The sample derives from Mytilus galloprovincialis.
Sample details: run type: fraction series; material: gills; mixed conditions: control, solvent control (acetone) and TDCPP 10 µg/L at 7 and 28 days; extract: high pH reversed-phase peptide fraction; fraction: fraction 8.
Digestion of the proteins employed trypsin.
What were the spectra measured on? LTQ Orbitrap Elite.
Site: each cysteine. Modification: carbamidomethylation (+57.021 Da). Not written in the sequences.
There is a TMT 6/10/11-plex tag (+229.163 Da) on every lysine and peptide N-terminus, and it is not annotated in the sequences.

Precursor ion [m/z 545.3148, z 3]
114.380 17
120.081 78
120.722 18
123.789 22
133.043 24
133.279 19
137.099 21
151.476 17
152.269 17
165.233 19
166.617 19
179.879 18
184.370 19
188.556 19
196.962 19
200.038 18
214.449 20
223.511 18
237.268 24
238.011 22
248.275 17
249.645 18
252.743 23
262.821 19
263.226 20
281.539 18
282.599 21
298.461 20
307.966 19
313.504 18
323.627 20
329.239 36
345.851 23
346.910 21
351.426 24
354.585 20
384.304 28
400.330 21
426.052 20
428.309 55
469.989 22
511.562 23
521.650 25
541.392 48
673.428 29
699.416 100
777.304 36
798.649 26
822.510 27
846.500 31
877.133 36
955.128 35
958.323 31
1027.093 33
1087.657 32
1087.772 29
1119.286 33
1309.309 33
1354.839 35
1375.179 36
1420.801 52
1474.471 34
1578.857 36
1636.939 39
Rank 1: VVLCFSPVGSALR
Conf.: 0.90
PTMs: only the fixed ones; Calculated monoisotopic mass: 1632.9224 Da; Mass error: +0.1 ppm; Explained intensity: 19%; Bond coverage: 4 of 12; Protein: Dynein heavy chain, axonemal (MGAL_10B063050, A0A8B6DPS1); Position in protein: 2926-2938; Organism: Mytilus galloprovincialis; Measured neutral mass: 1632.923 Da
Fragment matches: immonium F 120.081; immonium C(cam) 133.043; b1 329.239; b2 428.309; b3 541.392; y7 699.416